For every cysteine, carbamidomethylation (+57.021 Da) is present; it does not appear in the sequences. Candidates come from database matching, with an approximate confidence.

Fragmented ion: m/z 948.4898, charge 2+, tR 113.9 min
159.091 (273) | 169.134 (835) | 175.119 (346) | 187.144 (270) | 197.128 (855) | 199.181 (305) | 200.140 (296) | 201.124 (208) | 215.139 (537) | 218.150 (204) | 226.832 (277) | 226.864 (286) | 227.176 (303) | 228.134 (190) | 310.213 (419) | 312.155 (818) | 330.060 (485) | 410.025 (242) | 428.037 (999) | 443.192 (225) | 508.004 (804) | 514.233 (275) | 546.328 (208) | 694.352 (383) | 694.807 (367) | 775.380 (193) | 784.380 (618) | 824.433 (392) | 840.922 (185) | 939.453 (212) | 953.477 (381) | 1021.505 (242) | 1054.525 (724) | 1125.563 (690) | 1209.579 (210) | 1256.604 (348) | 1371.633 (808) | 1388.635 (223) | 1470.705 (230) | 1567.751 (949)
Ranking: {"LTIPVDMATEFMTQVAK selected as M+1": "90%"}
Formula: C84H139N19O26S2; Bonds covered: 11 of 16; Precursor neutral mass: 1894.965 Da (M+1 peak); Stretches of unproven order: L1-T2, F11-M12, T13-V15, A16-K17
Peak identities: 187.144 a2, 197.128 b2-H2O, 200.140 y2-H2O, 201.124 y2-NH3, 215.139 b2, 218.150 y2, 228.134 int QV, 310.213 b3-H2O, 312.155 int PVD, 514.233 int PVDMA, 546.328 y5, 775.380 y14-H2O^2, 784.380 y14^2, 824.433 y7, 840.922 y15^2, 953.477 y8, 1054.525 y9, 1125.563 y10, 1256.604 y11, 1371.633 y12, 1470.705 y13, 1567.751 y14

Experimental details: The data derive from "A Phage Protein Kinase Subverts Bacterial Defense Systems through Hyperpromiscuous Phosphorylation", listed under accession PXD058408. The analysed material came from Escherichia coli. The sample: material: cells. Proteins were digested with trypsin. Precursor fragmentation: HCD.